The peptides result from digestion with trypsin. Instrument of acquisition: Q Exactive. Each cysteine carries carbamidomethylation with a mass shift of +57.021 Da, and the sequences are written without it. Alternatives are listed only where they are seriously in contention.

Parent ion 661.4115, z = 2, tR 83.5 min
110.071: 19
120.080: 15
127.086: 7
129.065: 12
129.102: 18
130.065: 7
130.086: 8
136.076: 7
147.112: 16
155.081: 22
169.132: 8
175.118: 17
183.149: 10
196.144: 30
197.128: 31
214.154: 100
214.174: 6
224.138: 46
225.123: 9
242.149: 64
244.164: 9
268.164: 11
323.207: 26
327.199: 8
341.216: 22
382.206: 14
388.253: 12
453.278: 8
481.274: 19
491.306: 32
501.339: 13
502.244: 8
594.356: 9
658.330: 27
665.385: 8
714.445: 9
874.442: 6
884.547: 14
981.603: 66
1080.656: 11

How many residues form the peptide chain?
Length: 13 residues.

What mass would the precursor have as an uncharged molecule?
(m/z − 1.00728) × 2 = 1320.808 Da.

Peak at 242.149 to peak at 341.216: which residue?
The gap amounts to 99.067; the matching residue is valine (V) at residue mass 99.068.

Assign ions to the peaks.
{"y1": 147.11, "y4": 388.25, "y5": 501.34, "y7": 714.45, "y9": 884.55, "y10": 981.60, "y10++": 491.31, "b2": 242.15, "b3": 341.22, "y1-H2O": 129.10, "y1-NH3": 130.09, "b2-H2O": 224.14, "b2-NH3": 225.12, "b3-H2O": 323.21, "a2": 214.15, "PG-CO internal": 127.09, "AG internal": 129.07, "PG internal": 155.08, "VP-CO internal": 169.13, "VP internal": 197.13, "PGL internal": 268.16, "LNV internal": 327.20, "PGLN internal": 382.21, "PGLNV internal": 481.27, "PGLNVL internal": 594.36}

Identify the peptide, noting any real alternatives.
1. QIVPGLNVLAGLK (0.99)

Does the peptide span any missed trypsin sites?
No missed sites.

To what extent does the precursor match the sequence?
m/z calculated: 661.4137. Resulting error: -3.4 ppm.

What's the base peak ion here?
m/z 214.154: a2, the first 2 residues (QI), charge 1+, minus CO.